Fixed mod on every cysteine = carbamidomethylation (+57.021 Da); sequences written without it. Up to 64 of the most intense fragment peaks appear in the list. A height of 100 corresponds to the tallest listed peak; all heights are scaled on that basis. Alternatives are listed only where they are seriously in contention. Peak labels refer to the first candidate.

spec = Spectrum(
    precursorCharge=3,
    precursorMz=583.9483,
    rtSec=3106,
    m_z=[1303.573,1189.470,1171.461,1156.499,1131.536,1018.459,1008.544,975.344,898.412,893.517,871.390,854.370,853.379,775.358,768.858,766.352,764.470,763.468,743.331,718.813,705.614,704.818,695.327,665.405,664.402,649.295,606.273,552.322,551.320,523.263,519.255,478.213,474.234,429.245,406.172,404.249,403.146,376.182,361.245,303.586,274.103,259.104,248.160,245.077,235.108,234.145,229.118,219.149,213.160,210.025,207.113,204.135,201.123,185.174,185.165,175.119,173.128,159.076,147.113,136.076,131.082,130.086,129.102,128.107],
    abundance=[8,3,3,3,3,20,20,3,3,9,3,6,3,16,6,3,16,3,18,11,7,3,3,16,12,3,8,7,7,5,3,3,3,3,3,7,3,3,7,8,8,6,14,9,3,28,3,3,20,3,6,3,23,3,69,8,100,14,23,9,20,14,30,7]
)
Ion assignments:
* 147.113 = y1
* 234.145 = y2
* 478.213 = y4
* 606.273 = y5
* 743.331 = y6
* 871.390 = y7
* 1018.459 = y8
* 1131.536 = y9
* 695.327 = y12^2
* 768.858 = y13^2
* 213.160 = b2
* 129.102 = y1-H2O
* 130.086 = y1-NH3
* 853.379 = y7-H2O
* 854.370 = y7-NH3
* 429.245 = b4-H2O
* 185.165 = a2
* 259.104 = int. SGN
* 406.172 = int. FSGN
Candidate sequences:
- IVFSGNLFQHQEDSK via the M+1 peak	0.75
- IVFSGN[+0.9840]LFQHQEDSK	0.15
Either deamidation, or the instrument picked a heavier isotope.
From protein: Protein Niban 2 (NIBAN2, Q96TA1) | Location: 69-83 | Protein's organism: Homo sapiens

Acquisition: The sample was obtained from Homo sapiens. The sample: strain: primary adipose-derived stem cells; medium: StemPro E8 serum- and albumin-free medium; time: 24 h preconditioning; method: nanoUPLC C18 reversed phase, Q Exactive Plus, positive mode, label-free. The proteins were cleaved with trypsin. Fragmentation mode: HCD.